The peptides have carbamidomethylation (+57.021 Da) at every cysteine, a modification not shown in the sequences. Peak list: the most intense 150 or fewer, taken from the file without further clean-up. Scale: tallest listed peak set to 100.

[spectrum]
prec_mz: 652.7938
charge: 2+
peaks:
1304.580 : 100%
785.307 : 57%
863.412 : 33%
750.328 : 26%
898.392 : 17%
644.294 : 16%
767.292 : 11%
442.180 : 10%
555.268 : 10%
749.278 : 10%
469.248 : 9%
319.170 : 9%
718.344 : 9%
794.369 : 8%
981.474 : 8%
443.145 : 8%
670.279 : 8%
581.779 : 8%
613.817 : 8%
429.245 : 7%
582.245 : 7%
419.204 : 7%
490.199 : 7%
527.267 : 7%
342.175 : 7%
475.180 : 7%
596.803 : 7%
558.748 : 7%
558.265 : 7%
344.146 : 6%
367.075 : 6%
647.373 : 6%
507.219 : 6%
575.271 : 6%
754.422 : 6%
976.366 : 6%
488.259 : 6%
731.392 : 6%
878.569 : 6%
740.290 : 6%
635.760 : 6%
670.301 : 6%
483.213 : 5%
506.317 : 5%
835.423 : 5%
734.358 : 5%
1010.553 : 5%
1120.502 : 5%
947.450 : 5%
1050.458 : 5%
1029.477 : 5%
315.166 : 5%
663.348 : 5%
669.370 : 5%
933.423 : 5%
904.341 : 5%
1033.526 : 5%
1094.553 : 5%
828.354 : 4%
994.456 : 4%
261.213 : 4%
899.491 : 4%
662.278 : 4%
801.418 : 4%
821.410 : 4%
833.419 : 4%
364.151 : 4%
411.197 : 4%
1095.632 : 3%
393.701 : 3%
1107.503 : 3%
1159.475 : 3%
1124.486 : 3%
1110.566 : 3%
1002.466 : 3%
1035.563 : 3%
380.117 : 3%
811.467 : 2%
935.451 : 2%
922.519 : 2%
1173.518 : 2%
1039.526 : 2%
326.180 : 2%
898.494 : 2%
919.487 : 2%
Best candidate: QAE[Dehydrated]MLDDLMEK
Posterior probability: 0.85
Modified residues: dehydration on E3
Formula: C54H89N13O20S2
Precursor error: -4.4 ppm
Matched intensity: 40%
Cleavages seen: 6 of 10
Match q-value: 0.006
Species: Mus musculus
Fragment annotation: b4 (442.180), internal-MLDD (475.180), b6 (670.279), y6 (750.328), b7-H2O (767.292), b7 (785.307), y7 (863.412), b8 (898.392), y8 (994.456), parent (1304.580)

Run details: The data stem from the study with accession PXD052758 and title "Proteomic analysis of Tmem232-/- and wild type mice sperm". The material is from Mus musculus. Experimental condition: material: sperm from caudal epididymis; time: 8 weeks old; multiplexed genotypes: Tmem232 knockout and wild type. The peptides result from digestion with trypsin. Measured on timsTOF Pro. Peaks come from MaxQuant's processed lists, in which most multiply charged fragments are given as 1+.